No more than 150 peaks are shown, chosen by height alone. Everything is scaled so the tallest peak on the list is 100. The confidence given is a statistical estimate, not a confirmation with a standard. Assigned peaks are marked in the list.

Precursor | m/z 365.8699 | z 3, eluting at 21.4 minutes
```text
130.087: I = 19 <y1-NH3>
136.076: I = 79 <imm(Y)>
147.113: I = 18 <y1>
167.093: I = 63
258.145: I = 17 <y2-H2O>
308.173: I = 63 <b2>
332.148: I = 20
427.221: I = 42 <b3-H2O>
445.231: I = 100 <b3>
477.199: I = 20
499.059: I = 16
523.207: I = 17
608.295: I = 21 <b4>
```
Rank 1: [+57.0215]-IHHYVIEK
Posterior probability: 40%
Alternative assignments: IH[+57.0215]HYVIEK (prob. 30%)
Neutral mass: 1094.588 Da

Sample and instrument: The sample under study is from Mus musculus. Sample details: material: soleus muscle fiber sarcoplasm, laser-microdissected; extract: tryptic digest. The proteins were cleaved with trypsin. Analysis was carried out on Q Exactive.